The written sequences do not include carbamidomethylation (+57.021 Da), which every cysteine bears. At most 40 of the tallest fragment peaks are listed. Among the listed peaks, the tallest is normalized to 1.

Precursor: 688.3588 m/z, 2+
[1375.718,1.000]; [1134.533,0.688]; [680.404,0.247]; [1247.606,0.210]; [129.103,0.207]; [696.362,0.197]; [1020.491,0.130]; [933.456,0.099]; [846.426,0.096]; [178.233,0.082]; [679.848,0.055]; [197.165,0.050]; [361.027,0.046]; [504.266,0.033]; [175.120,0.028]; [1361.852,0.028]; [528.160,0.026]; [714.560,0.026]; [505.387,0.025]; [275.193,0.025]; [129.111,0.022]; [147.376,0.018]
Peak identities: y1 +R 175.120; y7 846.426; y8 +S 933.456; y9 +S 1020.491; y10 +N 1134.533; y11 +I 1247.606; precursor-NH3 2+ 679.848; precursor 1375.718
Ranked matches: {"KINSSNMLNQAR": "very high, 99%"}
Formula: C55H98N20O19S; Precursor mass error: -0.5 ppm; Intensity explained: 69%; Cleavages seen: 6 of 11; Protein's organism: Trichoplusia ni; Measured neutral mass: 1374.703 Da

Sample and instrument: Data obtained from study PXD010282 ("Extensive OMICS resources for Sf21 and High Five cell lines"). Species listed for the study: Spodoptera frugiperda and Trichoplusia ni. The proteins had been digested by trypsin. The peak lists were processed by MaxQuant, which moves fragments of known charge to their 1+ m/z.